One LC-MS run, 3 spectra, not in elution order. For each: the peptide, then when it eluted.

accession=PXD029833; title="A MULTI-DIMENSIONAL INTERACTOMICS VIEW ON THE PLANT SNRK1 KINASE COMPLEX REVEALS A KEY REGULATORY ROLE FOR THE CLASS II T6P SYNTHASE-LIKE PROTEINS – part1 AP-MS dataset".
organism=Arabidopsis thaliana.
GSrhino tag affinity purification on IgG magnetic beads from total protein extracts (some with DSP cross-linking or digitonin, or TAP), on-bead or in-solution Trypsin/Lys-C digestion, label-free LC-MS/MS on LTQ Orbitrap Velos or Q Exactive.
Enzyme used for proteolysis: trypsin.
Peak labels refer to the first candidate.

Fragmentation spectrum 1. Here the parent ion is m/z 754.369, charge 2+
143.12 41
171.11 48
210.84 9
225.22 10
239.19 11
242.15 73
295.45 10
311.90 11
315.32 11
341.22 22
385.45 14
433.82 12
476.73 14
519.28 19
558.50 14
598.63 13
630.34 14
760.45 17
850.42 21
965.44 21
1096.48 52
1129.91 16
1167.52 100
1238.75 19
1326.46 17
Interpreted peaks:
519.28 → y5
850.42 → y8
965.44 → y9
1096.48 → y10
1167.52 → y11
171.11 → b2
242.15 → b3
341.22 → b4
143.12 → a2
Peptide call: AVAVAMDTTETGDVK
Conf.: 0.99
Other candidates: none in contention
RT (min): 31.0

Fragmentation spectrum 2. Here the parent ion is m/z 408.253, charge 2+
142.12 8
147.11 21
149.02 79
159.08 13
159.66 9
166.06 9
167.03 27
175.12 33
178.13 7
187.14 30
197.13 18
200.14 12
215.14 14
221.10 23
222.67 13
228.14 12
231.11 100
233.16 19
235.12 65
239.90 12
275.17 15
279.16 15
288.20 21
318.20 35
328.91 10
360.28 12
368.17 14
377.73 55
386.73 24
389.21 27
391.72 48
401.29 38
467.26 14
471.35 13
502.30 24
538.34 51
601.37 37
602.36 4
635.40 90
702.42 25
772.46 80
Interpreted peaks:
147.11 → y1
275.17 → y3
389.21 → y4
502.30 → y5
601.37 → y6
702.42 → y7
215.14 → b2
197.13 → b2-18
187.14 → a2
Peptide call: LTVLNAGK
Conf.: 0.99
Other candidates: none in contention
RT (min): 25.3

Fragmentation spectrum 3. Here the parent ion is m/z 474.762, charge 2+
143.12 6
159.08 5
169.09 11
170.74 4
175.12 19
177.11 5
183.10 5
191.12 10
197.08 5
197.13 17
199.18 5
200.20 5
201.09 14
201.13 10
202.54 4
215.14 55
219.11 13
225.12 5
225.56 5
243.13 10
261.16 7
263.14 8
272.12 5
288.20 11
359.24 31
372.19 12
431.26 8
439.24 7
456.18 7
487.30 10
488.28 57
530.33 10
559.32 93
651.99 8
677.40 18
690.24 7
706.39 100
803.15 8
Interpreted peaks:
175.12 → y1
288.20 → y2
359.24 → y3
488.28 → y4
559.32 → y5
706.39 → y6
243.13 → b2
225.12 → b2-18
372.19 → b3-18
215.14 → a2
191.12 → int FA-28
201.09 → int AE
219.11 → int FA
272.12 → int AEA
Peptide call: ELFAEALR
Conf.: 0.99
Other candidates: none in contention
RT (min): 38.4